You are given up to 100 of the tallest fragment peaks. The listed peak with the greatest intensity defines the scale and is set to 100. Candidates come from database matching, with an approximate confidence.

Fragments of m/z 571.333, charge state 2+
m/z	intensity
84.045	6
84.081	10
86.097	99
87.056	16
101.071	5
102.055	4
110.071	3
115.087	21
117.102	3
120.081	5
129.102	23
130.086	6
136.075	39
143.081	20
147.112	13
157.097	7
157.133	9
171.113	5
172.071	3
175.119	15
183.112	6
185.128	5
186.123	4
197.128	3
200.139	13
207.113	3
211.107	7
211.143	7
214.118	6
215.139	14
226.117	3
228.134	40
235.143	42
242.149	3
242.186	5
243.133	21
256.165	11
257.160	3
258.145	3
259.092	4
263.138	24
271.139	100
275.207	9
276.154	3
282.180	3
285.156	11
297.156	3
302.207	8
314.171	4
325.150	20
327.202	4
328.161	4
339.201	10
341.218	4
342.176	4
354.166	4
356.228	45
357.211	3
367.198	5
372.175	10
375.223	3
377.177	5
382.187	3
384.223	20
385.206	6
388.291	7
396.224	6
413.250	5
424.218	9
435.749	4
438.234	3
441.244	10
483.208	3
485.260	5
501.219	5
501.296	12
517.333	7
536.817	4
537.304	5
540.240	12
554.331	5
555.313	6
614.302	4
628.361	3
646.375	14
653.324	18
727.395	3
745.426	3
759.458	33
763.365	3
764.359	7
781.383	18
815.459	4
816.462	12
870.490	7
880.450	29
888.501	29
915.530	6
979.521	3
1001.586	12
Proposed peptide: LNVAQQLVEK
Match confidence: 99%
Next best: none found
Modified residues: none; Molecular formula: C50H88N14O16; Theoretical neutral mass: 1140.6503 Da; Share of listed intensity explained: 23%; Protein's organism: Mus musculus; Precursor neutral mass: 1140.651 Da
Labelled peaks: [(84.045, "imm(E-H2O)"), (84.081, "imm(K-NH3)"), (86.097, "imm(L/I)"), (87.056, "imm(N)"), (101.071, "imm(Q)"), (102.055, "imm(E)"), (129.102, "y1-H2O"), (130.086, "y1-NH3"), (147.112, "y1"), (200.139, "a2"), (211.107, "b2-NH3"), (228.134, "b2"), (258.145, "y2-H2O"), (276.154, "y2"), (327.202, "b3"), (357.211, "y3-H2O"), (375.223, "y3"), (727.395, "y6-NH3"), (815.459, "y7")]

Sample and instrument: Sample: Mus musculus. The digesting enzyme was trypsin. The instrument was Q Exactive Plus.